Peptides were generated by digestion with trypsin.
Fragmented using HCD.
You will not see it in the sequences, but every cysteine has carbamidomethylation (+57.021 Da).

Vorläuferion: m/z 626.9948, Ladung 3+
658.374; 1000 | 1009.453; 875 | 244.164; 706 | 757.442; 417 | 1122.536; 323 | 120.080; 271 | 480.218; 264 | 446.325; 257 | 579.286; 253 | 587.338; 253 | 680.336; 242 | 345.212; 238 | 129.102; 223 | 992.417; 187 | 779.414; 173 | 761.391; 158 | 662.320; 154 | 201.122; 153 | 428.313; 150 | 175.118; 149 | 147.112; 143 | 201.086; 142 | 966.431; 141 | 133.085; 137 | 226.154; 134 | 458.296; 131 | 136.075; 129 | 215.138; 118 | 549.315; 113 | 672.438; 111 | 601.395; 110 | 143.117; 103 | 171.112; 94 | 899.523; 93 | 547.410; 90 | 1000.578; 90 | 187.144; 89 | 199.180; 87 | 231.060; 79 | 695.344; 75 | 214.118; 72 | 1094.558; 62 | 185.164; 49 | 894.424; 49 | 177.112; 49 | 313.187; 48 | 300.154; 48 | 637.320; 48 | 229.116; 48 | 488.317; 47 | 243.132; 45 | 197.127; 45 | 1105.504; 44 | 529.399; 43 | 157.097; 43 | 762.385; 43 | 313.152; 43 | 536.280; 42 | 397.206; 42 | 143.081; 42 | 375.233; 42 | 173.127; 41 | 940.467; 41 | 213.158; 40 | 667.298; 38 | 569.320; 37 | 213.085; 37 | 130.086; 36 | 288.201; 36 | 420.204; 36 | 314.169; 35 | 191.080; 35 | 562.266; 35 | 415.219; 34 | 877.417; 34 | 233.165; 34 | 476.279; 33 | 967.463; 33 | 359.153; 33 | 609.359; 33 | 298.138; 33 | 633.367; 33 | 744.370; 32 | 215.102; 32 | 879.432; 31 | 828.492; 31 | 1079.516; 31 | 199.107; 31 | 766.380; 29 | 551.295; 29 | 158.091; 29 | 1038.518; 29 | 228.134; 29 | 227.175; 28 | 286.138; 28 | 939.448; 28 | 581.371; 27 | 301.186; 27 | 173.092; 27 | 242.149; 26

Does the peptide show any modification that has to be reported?
Yes. Modification list: carbamylation on the N-terminus.

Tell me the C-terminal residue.
K = lysine.

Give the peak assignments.
y1 +K at 147.112; y2 +P at 244.164; y3 +T at 345.212; y4 +I at 458.296; y5 +E at 587.338; y6 +A at 658.374; y7 +V at 757.442; b2 +[+43.0058]-GL at 214.118; b4 +EH at 480.218; b5 +V at 579.286; b6 +T at 680.336; b8 +VD at 894.424; b9 +D at 1009.453; b10 +L at 1122.536; y1-H2O at 129.102; y1-NH3 at 130.086; y2-H2O at 226.154; b6-H2O at 662.320; b7-H2O at 761.391; a5 at 551.295; internal VA-CO at 143.117; internal VA at 171.112; internal AE-CO at 173.092; internal VT-CO at 173.127; internal LV-CO at 185.164; internal IT-CO at 187.144; internal IT-H2O at 197.127; internal TP at 199.107; internal AE at 201.086; internal VT at 201.122; internal LV at 213.158; internal VD at 215.102; internal IT at 215.138; internal DL at 229.116; internal DD at 231.060; internal LE at 243.132; internal VAE at 300.154; internal AEI at 314.169; internal VTVD at 415.219

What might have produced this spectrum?
[+43.0058]-GLEHVTVDDLVAEITPK (0.99)

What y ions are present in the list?
y1, y2, y3, y4, y5, y6 and y7.

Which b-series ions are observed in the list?
b2, b4, b5, b6, b8, b9 and b10.

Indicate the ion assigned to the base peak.
The peak at m/z 658.374 is the ion y6, which here means the last 6 residues (AEITPK), charge 1+.

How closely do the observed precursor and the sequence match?
Calculation gives m/z 626.9984, hence an error of -5.8 ppm.